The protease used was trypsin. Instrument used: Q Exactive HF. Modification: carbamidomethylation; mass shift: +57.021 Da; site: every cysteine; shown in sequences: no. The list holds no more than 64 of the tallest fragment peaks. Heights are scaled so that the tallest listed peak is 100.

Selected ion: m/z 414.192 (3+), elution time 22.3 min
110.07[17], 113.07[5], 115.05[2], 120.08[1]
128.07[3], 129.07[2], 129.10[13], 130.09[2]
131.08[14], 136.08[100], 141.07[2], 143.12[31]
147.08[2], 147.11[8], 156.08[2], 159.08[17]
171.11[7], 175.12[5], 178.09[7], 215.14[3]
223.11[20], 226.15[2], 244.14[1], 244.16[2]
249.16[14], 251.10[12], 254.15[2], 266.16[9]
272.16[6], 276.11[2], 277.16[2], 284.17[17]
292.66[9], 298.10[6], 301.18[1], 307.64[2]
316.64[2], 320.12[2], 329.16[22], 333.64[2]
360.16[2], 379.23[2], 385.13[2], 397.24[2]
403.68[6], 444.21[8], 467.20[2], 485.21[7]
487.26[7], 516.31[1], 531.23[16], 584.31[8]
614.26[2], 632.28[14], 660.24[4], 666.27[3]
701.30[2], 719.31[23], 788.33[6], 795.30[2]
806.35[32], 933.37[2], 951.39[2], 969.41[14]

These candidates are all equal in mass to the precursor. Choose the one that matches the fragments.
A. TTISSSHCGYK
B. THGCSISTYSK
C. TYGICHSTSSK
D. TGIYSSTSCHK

Candidate D. Matching b and y ions: 1 for A, 1 for B, 3 for C and 14 for D.

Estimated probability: 99%
Explained peaks:
  147.11 y1
  284.17 y2
  444.21 y3
  531.23 y4
  632.28 y5
  316.64 y5++
  719.31 y6
  360.16 y6++
  806.35 y7
  403.68 y7++
  969.41 y8
  485.21 y8++
  159.08 b2
  272.16 b3
  129.10 y1-H2O
  130.09 y1-NH3
  266.16 y2-H2O
  307.64 y5-H2O++
  701.30 y6-H2O
  788.33 y7-H2O
  951.39 y8-H2O
  141.07 b2-H2O
  254.15 b3-H2O
  131.08 a2
  244.16 a3
  143.12 int. GI-CO
  171.11 int. GI
  223.11 int. YS-CO
  249.16 int. IY-CO
  251.10 int. YS
  277.16 int. IY
  298.10 int. CH
  385.13 int. SCH
  110.07 Imm-H
  136.08 Imm-Y